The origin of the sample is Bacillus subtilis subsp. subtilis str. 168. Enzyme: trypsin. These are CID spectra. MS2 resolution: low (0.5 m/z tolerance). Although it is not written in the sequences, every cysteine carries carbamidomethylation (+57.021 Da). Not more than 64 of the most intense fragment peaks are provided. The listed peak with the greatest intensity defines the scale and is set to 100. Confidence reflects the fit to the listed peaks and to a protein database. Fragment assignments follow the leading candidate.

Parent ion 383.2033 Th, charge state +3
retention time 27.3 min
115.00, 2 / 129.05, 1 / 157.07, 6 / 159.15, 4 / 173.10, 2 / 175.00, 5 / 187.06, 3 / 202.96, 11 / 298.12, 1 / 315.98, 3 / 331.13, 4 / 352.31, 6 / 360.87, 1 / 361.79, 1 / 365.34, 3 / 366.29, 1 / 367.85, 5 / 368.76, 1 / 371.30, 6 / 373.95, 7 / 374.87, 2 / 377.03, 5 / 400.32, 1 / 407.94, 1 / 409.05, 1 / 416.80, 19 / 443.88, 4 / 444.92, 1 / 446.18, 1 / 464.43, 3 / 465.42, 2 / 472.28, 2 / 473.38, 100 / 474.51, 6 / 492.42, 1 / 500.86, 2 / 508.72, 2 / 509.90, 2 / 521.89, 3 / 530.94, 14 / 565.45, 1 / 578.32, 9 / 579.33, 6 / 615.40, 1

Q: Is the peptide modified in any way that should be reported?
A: No modifications to list.

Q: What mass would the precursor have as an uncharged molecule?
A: By the relation M = (m/z − 1.00728) × 3, M is 1146.588 Da.

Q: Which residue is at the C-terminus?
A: K, lysine.

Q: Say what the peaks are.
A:
ion	m/z
y3	331.13
y7^2	416.80
y8^2	473.38
y9^2	530.94
b2	202.96
a2	175.00

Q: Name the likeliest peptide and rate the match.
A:
  SDLERTDLAK	99%

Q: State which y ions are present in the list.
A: y3, y7, y8 and y9.

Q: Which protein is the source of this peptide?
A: Leucine--tRNA ligase (leuS, P36430), residues 289 to 298.

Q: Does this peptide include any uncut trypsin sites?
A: Yes, 1: after R5.

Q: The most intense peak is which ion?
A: For m/z 473.38, the assignment is y8^2: the last 8 residues (LERTDLAK), charge 2+.